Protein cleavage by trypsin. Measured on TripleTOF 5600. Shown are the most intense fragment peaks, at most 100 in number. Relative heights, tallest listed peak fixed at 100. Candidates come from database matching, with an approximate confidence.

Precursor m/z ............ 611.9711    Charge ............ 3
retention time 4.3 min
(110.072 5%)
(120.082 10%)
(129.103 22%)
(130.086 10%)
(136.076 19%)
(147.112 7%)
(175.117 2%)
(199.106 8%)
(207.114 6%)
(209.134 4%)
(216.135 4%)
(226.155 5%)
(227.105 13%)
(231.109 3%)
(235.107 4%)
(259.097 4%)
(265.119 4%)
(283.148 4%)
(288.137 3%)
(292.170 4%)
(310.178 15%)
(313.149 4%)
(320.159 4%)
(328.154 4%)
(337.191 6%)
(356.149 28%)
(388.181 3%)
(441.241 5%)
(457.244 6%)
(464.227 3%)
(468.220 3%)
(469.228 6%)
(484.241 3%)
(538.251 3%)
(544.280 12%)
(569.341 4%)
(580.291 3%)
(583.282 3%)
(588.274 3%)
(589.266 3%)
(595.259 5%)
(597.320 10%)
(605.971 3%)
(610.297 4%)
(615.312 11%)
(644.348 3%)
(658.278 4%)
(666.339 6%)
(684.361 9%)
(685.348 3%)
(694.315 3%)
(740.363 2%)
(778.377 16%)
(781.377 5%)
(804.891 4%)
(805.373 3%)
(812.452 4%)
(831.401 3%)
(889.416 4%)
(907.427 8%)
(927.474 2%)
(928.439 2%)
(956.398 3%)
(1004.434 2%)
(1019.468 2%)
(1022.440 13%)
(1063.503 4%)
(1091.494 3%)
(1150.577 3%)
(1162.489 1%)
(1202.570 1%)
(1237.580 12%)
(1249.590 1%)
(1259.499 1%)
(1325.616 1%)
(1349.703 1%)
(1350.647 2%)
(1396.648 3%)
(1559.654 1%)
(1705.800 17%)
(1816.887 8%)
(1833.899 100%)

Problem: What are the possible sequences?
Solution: KPEEISKDEYASFYK (confidence 99%)

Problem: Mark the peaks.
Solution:
  147.112 y1
  310.178 y2
  457.244 y3
  544.280 y4
  615.312 y5
  778.377 y6
  907.427 y7
  1022.440 y8
  1237.580 y10
  1350.647 y11
  740.363 y12^2+
  804.891 y13^2+
  1705.800 y14
  226.155 b2
  484.241 b4
  597.320 b5
  684.361 b6
  812.452 b7
  927.474 b8
  610.297 b10^2+
  129.103 y1-H2O
  130.086 y1-NH3
  889.416 y7-H2O
  1004.434 y8-H2O
  337.191 b3-H2O
  580.291 b5-NH3
  666.339 b6-H2O
  1202.570 b10-NH3
  605.971 parent-H2O^3+
  1833.899 parent
  207.114 int(YA-CO)
  216.135 int(SK)
  235.107 int(YA)
  356.149 int(PEE)
  469.228 int(PEEI)
  120.082 imm F
  136.076 imm Y

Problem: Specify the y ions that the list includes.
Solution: y1, y2, y3, y4, y5, y6, y7, y8, y10, y11, y12, y13 and y14.